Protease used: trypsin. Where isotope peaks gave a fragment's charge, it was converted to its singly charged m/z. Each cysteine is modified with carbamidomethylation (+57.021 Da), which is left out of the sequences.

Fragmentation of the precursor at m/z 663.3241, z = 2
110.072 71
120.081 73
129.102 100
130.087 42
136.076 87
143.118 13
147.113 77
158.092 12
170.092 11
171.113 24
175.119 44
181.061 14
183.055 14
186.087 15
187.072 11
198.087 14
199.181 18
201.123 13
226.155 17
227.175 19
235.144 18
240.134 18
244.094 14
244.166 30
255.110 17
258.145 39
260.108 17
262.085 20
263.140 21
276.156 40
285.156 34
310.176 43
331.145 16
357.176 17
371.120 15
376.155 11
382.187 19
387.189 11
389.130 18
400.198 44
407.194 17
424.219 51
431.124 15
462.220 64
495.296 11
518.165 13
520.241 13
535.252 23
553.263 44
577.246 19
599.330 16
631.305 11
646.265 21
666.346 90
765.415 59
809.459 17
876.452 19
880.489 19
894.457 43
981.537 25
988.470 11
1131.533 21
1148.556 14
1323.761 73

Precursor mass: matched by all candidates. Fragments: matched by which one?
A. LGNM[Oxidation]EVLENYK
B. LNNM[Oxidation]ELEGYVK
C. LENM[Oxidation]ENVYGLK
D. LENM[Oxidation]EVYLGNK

Choice A (LGNM[Oxidation]EVLENYK). b and y ions that find a matching peak: 9 for A, 1 for B, 2 for C and 2 for D.

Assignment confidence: firm, 99%
Annotation: 129.102 -> y1-H2O | 666.346 -> y5 | 136.076 -> imm Y | 147.113 -> y1 | 765.415 -> y6 | 424.219 -> y3 | 553.263 -> y4 | 310.176 -> y2 | 894.457 -> y7 | 130.087 -> y1-NH3 | 285.156 -> b3 | 171.113 -> b2 | 535.252 -> y4-H2O | 876.452 -> y7-H2O | 357.176 -> LEN internal | 407.194 -> y3-NH3 | 1148.556 -> y10-CH4SO | 520.241 -> LENY internal | 143.118 -> a2 | 376.155 -> M[Oxidation]EV internal